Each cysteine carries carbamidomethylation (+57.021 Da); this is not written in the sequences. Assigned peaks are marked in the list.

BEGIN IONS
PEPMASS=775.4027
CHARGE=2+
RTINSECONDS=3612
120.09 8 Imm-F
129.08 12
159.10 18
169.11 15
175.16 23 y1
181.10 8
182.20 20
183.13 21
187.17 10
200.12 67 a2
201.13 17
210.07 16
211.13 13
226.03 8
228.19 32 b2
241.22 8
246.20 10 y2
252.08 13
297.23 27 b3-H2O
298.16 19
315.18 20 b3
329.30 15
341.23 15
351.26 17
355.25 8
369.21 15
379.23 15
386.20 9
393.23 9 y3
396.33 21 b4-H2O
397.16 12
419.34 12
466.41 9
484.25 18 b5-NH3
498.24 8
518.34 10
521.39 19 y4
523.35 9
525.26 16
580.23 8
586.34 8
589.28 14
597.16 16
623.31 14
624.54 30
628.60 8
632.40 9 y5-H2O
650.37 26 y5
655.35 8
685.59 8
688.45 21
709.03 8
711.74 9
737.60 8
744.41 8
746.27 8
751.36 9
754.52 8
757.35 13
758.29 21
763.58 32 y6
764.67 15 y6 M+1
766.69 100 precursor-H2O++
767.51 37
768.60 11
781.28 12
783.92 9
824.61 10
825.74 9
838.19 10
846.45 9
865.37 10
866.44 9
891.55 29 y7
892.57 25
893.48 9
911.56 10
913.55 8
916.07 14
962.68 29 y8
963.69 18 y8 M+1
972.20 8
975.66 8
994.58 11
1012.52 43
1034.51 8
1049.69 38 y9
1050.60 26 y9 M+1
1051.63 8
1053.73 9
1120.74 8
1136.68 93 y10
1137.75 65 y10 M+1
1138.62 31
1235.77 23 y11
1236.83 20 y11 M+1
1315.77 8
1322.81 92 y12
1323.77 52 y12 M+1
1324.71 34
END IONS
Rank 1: QVSVSSAQLEQFAR
Assignment confidence: 99%
Modifications: none | Chemical formula: C66H108N20O23 | Matched intensity: 49% | Organism: Toxoplasma gondii

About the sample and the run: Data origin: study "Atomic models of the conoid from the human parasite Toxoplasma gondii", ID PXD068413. The sample material stems from Toxoplasma gondii. Proteolytic enzyme: trypsin. Analysis was carried out on Orbitrap Eclipse. Low-resolution MS/MS; allow 0.5 m/z on fragment masses.